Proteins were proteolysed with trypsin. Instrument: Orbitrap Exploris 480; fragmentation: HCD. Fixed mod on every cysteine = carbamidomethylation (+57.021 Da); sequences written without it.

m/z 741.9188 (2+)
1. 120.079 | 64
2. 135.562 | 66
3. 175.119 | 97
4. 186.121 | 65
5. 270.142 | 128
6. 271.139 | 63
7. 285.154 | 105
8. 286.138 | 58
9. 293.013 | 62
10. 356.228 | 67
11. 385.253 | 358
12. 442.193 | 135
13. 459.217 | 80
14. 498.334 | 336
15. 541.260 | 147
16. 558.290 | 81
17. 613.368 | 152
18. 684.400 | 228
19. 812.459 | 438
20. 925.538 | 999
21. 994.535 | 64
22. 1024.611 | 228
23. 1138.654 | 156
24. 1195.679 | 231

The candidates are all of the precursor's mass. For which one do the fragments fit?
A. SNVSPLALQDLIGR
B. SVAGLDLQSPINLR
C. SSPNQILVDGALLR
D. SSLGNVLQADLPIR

D.

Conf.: secure
Ions assigned: y1+ = 175.119, y3+ = 385.253, y4+ = 498.334, y5+ = 613.368, y6+ = 684.400, y7+ = 812.459, y8+ = 925.538, y9+ = 1024.611, y10+ = 1138.654, y11+ = 1195.679, b5+ = 459.217, b6+ = 558.290, b3-H2O+ = 270.142, b5-NH3+ = 442.193, b6-NH3+ = 541.260, int(GNV) = 271.139, int(LGN) = 285.154